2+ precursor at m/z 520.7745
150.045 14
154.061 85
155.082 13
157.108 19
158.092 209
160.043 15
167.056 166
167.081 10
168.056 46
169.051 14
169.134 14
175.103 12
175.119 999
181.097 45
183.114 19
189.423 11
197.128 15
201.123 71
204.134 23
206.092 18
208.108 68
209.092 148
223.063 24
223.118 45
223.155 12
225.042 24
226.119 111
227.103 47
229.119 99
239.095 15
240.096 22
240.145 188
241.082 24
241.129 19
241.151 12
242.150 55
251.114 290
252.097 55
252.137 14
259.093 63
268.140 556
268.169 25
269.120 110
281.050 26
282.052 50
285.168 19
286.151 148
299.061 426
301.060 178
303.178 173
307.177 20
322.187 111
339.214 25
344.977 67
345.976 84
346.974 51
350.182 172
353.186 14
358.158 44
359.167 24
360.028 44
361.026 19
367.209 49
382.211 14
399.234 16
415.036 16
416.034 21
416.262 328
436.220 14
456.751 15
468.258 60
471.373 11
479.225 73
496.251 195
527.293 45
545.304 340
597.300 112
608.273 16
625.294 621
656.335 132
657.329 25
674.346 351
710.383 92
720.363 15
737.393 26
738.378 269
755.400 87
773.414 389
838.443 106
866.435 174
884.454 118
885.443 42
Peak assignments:
- 175.119: y1 +R
- 303.178: y2 +Q
- 416.262: y3 +L
- 545.304: y4 +E
- 674.346: y5 +E
- 773.414: y6 +V
- 268.140: b2 +(pyro)-QR
- 367.209: b3 +V
- 496.251: b4 +E
- 625.294: b5 +E
- 738.378: b6 +L
- 866.435: b7 +Q
- 157.108: y1-H2O
- 158.092: y1-NH3
- 285.168: y2-H2O
- 286.151: y2-NH3
- 399.234: y3-NH3
- 527.293: y4-H2O
- 656.335: y5-H2O
- 755.400: y6-H2O
- 456.751: y7-NH3²⁺
- 251.114: b2-NH3
- 350.182: b3-NH3
- 479.225: b4-NH3
- 608.273: b5-NH3
- 720.363: b6-H2O
- 240.145: a2
- 339.214: a3
- 468.258: a4
- 597.300: a5
- 710.383: a6
- 838.443: a7
- 201.123: int. VE-CO
- 229.119: int. VE
- 241.082: int. EE-H2O
- 242.150: int. LQ
- 259.093: int. EE
- 358.158: int. VEE
Candidates, best first: {"(pyro)-QRVEELQR": "90%"}
Monoisotopic mass: 1039.5411 Da | Mass error: -6.3 ppm | Explained intensity: 71% | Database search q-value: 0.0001 | Source protein: Oxysterol-binding protein-related protein 6 (Osbpl6, Q8BXR9) | Observed mass: 1039.534 Da

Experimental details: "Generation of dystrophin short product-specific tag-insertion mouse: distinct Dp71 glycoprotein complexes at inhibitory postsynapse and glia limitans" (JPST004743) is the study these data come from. Sample origin: Mus musculus. Digestion enzyme: trypsin. Instrument: Q Exactive; fragmentation: HCD.